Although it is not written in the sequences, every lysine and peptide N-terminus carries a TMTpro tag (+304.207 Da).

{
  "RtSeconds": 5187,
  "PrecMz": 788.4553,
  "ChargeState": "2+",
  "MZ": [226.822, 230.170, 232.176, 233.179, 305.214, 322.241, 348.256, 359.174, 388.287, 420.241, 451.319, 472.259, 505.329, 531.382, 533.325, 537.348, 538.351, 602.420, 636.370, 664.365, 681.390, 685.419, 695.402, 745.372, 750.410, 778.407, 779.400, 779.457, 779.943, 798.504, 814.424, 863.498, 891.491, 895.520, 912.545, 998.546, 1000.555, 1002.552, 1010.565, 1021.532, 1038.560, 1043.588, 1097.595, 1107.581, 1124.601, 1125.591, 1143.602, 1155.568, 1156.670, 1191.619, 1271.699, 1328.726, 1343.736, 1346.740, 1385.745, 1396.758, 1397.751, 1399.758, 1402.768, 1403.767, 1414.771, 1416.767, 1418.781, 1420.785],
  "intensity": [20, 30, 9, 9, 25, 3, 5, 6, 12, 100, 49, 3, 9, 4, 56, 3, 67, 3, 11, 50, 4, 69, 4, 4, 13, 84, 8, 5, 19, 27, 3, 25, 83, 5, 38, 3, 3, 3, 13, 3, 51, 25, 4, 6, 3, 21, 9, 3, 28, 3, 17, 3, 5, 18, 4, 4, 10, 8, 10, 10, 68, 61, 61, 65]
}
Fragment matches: y1 +K at 451.32 | y2 +S at 538.35 | y3 +F at 685.42 | y4 +L at 798.50 | y5 +N at 912.55 | y6 +M at 1043.59 | y7 +L at 1156.67 | b1 +D at 420.24 | b2 +L at 533.33 | b3 +M at 664.37 | b4 +N at 778.41 | b5 +L at 891.49 | b6 +F at 1038.56 | b7 +S at 1125.59 | y5-NH3 at 895.52 | b6-NH3 at 1021.53 | b7-H2O at 1107.58 | a2 at 505.33 | a3 at 636.37 | a4 at 750.41 | a5 at 863.50 | a6 at 1010.57 | a7 at 1097.60 | prec-H2O(2+) at 779.46 | prec-NH3(2+) at 779.94 | internal LMN at 359.17 | internal LMNL at 472.26 | intact tag at 305.21
Plausible peptides:
  DLMNLFSK | 0.99
PTMs: only the fixed ones
Monoisotopic mass: 1574.8987 Da
Intensity explained: 65%
Cleavages seen: 7 of 7
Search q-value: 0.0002
Precursor neutral mass: 1574.896 Da
Stretches of unproven order: none

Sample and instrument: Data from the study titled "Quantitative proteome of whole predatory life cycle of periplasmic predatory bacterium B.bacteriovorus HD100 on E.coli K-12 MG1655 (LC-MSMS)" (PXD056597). The sample was taken from Bdellovibrio bacteriovorus HD100. Sample details: strain: HD100 and K-12 MG1655; material: cell pellet; genotype: wild type; medium: Ca/HEPES buffer. The sample was digested using trypsin. Spectra from Orbitrap Fusion Lumos.